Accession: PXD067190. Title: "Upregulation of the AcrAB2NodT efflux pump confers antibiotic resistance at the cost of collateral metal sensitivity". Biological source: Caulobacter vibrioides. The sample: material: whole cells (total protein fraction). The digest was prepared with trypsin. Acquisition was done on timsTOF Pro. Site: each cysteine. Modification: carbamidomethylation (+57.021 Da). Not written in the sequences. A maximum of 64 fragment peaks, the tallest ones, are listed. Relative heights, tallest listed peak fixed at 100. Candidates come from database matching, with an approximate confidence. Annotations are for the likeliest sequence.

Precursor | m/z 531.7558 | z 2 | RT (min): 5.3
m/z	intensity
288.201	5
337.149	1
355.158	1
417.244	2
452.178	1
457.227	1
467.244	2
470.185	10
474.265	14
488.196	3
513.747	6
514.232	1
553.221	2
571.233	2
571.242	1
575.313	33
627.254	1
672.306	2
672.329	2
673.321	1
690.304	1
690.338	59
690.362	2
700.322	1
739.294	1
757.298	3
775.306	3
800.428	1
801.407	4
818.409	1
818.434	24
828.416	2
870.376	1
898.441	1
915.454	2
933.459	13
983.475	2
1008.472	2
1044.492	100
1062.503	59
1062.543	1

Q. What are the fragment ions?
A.
ion	m/z
y2 +LR	288.201
y3 +E	417.244
y4 +G	474.265
y5 +T	575.313
y6 +D	690.338
y7 +K	818.434
y8 +D	933.459
b4	488.196
b7 +TGE	775.306
y6-H2O	672.329
y7-H2O	800.428
y7-NH3	801.407
y8-H2O	915.454
b3-H2O	355.158
b4-H2O	470.185
b5-H2O	571.233
b7-H2O	757.298
b8-H2O	870.376
prec	1062.503

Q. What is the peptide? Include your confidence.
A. EDKDTGELR (confident)

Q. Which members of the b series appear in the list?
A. b4 and b7.

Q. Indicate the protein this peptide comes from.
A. Large ribosomal subunit protein bL32 (rpmF, Q9A7K2), residues 29 to 37.

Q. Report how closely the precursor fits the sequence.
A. Expected m/z 531.7567; deviation -1.8 ppm.